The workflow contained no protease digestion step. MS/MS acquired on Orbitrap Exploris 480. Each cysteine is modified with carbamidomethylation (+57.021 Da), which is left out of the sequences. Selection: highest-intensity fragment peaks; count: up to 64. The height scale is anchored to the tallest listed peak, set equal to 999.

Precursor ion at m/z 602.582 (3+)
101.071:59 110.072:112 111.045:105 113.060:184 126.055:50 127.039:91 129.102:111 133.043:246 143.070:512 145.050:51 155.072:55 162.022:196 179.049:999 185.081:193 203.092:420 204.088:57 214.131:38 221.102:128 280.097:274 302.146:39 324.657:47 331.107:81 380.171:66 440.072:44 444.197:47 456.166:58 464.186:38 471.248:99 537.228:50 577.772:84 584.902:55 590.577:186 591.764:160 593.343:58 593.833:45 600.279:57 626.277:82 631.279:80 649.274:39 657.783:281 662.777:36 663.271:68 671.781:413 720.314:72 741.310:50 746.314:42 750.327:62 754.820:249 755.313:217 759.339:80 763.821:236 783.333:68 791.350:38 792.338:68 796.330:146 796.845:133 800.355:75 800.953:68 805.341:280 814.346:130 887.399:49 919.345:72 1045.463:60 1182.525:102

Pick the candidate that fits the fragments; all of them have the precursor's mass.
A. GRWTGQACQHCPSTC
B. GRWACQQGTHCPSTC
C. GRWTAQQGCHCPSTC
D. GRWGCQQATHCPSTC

Choice B, GRWACQQGTHCPSTC. Number of matched b and y ions: 11 for A, 18 for B, 11 for C and 11 for D.

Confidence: 99%
Interpreted peaks:
imm(Q) 101.07
imm(H) 110.07
imm(C(cam)) 133.04
y1 179.05
b2 214.13
y2 280.10
b6^2 380.17
b7^2 444.20
GTHC internal 456.17
y4 464.19
b4 471.25
b10^2 591.76
b5 631.28
b11-H2O^2 662.78
b11-NH3^2 663.27
b11^2 671.78
b12^2 720.31
b13-H2O^2 754.82
b13-NH3^2 755.31
b6 759.34
b13^2 763.82
b14-H2O^2 805.34
b14^2 814.35
b7 887.40
y8 919.35
b9 1045.46
b10 1182.53